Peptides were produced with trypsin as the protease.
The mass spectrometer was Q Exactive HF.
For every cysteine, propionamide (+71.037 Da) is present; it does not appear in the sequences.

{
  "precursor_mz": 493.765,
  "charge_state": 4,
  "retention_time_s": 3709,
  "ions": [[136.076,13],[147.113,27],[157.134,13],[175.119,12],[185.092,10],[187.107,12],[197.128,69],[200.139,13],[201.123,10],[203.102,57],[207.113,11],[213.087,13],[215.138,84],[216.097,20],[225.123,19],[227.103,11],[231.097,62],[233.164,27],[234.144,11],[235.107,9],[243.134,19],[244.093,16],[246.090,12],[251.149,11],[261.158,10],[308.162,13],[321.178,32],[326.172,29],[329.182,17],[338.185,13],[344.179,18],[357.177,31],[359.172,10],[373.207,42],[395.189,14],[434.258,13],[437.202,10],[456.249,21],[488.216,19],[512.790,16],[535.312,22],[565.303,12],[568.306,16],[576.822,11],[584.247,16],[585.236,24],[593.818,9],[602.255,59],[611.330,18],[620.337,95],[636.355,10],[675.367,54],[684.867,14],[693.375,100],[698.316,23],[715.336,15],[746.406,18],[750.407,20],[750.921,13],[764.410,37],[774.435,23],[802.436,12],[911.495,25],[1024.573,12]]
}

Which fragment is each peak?
y1 147.113; y3 373.207; y3++ 187.107; y6 675.367; y6++ 338.185; y7 774.435; y8 911.495; y8++ 456.249; y9 1024.573; y9++ 512.790; y10++ 576.822; y11++ 620.337; y13++ 750.407; b2 243.134; b3 344.179; y6-H2O++ 329.182; y11-H2O++ 611.330; y12-H2O++ 684.867; b2-H2O 225.123; b3-H2O 326.172; a2 215.138

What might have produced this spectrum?
EITELFSQLHVSSKPEK
Est. probability: 0.99

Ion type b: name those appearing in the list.
b2 and b3.

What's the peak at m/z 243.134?
mz=243.134; ion=b2; description=the first 2 residues (EI), charge 1+

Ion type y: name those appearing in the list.
y1, y3, y6, y7, y8, y9, y10, y11 and y13.